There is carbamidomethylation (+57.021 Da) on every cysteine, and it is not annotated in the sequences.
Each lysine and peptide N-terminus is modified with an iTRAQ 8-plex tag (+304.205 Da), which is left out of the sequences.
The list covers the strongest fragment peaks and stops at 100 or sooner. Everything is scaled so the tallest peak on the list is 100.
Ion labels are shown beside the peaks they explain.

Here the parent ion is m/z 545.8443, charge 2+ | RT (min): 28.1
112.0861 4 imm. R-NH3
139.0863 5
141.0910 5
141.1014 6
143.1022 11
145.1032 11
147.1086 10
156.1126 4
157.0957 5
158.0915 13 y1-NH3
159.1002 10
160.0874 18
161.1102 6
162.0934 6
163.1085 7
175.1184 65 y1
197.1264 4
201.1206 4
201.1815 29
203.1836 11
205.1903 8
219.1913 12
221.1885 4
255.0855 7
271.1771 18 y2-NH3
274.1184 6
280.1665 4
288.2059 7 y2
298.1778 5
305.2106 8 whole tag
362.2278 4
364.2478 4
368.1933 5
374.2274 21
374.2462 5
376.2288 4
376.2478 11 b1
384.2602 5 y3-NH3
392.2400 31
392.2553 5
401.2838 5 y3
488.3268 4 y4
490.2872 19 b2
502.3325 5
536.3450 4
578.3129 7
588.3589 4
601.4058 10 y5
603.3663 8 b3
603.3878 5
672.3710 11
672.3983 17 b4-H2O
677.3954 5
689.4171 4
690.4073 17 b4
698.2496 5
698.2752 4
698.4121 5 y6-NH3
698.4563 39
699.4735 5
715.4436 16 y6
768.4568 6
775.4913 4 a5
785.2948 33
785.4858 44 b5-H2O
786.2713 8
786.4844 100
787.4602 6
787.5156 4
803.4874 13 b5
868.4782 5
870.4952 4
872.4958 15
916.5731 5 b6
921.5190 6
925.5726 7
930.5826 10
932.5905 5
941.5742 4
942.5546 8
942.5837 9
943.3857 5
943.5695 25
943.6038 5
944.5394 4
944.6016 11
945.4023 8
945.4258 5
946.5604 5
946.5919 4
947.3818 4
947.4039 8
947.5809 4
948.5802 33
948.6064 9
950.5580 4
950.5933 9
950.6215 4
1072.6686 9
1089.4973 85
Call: ANLSLLR
Assignment confidence: 99%
Formula: C41[13C]7H87N14[15N]O13; Calculated mass: 1089.6813 Da; Error: -6.6 ppm; Cleavages seen: 6 of 6; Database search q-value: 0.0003; Neutral mass: 1089.674 Da; Order not fixed by the main ion series: none

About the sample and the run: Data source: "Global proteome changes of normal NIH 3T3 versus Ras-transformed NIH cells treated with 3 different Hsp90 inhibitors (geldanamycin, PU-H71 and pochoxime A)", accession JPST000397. Species: Mus musculus. Sample conditions: material: cultured fibroblast cells; time: 24 h treatment; medium: DMEM with 10% fetal bovine serum; mixed in run: normal NIH-3T3 and Ras-transformed NIH-3T3 cells treated with vehicle (DMSO), geldanamycin, PU-H71 or pochoxime A. Digestion was done with trypsin. What were the spectra measured on? TripleTOF 5600.